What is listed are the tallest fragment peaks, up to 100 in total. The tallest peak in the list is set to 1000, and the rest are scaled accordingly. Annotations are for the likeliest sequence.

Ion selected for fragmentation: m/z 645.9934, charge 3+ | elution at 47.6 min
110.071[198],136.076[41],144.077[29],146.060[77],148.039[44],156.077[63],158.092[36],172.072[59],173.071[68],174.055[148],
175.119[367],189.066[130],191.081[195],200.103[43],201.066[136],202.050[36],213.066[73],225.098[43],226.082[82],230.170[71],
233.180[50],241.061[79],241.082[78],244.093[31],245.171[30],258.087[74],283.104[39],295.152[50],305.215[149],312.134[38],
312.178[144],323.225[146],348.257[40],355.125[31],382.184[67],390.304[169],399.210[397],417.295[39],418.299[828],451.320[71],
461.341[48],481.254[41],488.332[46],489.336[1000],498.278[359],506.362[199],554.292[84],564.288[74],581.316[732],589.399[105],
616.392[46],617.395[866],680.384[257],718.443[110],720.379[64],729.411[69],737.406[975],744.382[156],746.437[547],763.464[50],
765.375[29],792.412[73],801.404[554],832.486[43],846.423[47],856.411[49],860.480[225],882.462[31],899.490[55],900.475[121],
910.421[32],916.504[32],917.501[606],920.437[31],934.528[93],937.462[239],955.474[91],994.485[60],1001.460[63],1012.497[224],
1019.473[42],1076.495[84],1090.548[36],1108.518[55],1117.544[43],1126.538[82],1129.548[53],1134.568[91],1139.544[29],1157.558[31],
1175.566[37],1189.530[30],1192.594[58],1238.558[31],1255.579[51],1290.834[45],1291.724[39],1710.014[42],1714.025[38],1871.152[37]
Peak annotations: 175.119 -> y1 +R; 312.178 -> y2 +H; 399.210 -> y3 +S; 498.278 -> y4 +V; 744.382 -> y6 +VM[Oxidation]; 801.404 -> y7 +G; 1019.473 -> y8 +W[Dioxidation]; 1076.495 -> y9 +G; 418.299 -> b1 +[TMTpro]-L; 489.336 -> b2 +A; 617.395 -> b3 +Q; 746.437 -> b4 +E; 860.480 -> b5 +N; 917.501 -> b6 +G; 1192.594 -> b8 +W[Dioxidation]G; 158.092 -> y1-NH3; 295.152 -> y2-NH3; 382.184 -> y3-NH3; 481.254 -> y4-NH3; 581.316 -> y5-CH4SO; 680.384 -> y6-CH4SO; 737.406 -> y7-CH4SO; 955.474 -> y8-CH4SO; 1001.460 -> y8-H2O; 1012.497 -> y9-CH4SO; 1126.538 -> y10-CH4SO; 1255.579 -> y11-CH4SO; 729.411 -> b4-NH3; 899.490 -> b6-H2O; 900.475 -> b6-NH3; 1175.566 -> b8-NH3; 390.304 -> a1; 461.341 -> a2; 589.399 -> a3; 718.443 -> a4; 832.486 -> a5; 144.077 -> int NG-CO; 172.072 -> int NG; 200.103 -> int AQ; 225.098 -> int SH; 226.082 -> int EN-H2O; 244.093 -> int EN; 110.071 -> imm. H; 305.215 -> cleaved tag
Likeliest peptide: [TMTpro]-LAQENGW[Dioxidation]GVM[Oxidation]VSHR [90%]
Modifications: a TMTpro tag on the N-terminus, dioxidation on W7 and oxidation on M10; Calculated monoisotopic mass: 1934.9593 Da; Precursor mass error: -0.5 ppm; Backbone bonds with an ion: 12 of 13; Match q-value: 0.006; Neutral mass: 1934.958 Da

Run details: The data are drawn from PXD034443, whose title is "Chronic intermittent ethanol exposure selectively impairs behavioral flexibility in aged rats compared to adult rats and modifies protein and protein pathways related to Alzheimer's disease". Source organism: Rattus norvegicus. Sample details: material: hippocampus; time: aged (70 weeks old at start); tmt mix: ethanol gavage and water gavage rats; fraction: 3. Proteins were subjected to digestion with trypsin. Measurements were performed with Q Exactive HF as the instrument.